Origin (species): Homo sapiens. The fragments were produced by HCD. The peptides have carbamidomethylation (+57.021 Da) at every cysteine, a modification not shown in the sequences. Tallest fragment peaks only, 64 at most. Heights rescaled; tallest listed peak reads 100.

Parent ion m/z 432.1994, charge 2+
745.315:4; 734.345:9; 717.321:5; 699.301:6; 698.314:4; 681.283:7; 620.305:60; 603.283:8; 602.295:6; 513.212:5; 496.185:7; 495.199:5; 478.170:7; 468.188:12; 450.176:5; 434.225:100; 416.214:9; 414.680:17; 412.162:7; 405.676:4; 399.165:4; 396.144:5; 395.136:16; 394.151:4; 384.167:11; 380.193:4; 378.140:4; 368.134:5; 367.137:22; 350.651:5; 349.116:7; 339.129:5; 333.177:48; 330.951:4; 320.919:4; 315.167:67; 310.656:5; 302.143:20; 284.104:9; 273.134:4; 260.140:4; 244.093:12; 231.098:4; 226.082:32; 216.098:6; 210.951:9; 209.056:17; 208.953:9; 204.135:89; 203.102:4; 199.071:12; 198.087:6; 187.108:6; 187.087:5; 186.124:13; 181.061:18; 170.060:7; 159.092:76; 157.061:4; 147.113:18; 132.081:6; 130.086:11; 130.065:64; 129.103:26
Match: ENWTEGK (99%)
Mods: none; Elemental formula: C37H54N10O14; Theoretical neutral mass: 862.3821 Da; Precursor error: +2.5 ppm; Intensity explained: 65%; Bond coverage: 6 of 6; Source protein: Ethylmalonyl-CoA decarboxylase (ECHDC1, Q9NTX5); Protein's organism: Homo sapiens; Residues whose order the peaks leave open: none
Identified fragments: {"y1-H2O": 129.103, "y1-NH3": 130.086, "y1": 147.113, "imm(W)": 159.092, "y2-H2O": 186.124, "y2-NH3": 187.108, "TE-CO internal": 203.102, "y2": 204.135, "a2": 216.098, "b2-H2O": 226.082, "TE internal": 231.098, "b2": 244.093, "y5-NH3^2+": 302.143, "y5^2+": 310.656, "y3-H2O": 315.167, "y3": 333.177, "b3-H2O": 412.162, "y4-H2O": 416.214, "y4": 434.225, "b4-H2O": 513.212, "y5-H2O": 602.295, "y5-NH3": 603.283, "y5": 620.305, "y6-NH3": 717.321, "y6": 734.345}